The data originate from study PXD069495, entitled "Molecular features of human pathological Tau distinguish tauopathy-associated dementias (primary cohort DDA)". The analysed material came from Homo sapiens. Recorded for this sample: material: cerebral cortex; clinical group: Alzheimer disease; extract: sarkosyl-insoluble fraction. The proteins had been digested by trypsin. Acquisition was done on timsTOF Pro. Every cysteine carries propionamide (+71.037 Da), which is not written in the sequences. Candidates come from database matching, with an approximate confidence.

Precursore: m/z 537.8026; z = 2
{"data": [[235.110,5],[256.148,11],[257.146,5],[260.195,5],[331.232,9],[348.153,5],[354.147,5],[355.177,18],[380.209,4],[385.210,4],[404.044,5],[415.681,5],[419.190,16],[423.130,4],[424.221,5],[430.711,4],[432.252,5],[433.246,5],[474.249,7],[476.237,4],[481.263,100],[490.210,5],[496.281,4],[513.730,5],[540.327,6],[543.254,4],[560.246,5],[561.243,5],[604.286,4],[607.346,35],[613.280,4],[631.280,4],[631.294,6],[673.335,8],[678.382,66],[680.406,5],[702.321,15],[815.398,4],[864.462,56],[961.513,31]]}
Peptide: IPWAFEAIK (0.99)
Calculated mass: 1073.5910 Da | Error: -0.3 ppm | Matched intensity: 72% | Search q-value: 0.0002 | Protein's organism: Homo sapiens | Cleavage: one end was not made by the enzyme | Stretches of unproven order: F5-E6, I8-K9
Assigned peaks: y2 at 260.195, y3 at 331.232, internal-AFE at 348.153, internal-PWA at 355.177, internal-AFEA at 419.190, y7-NH3 2+ at 424.221, y8 2+ at 481.263, y5 at 607.346, y6 at 678.382, internal-PWAFEA at 702.321, b7 at 815.398, y7 at 864.462, y8 at 961.513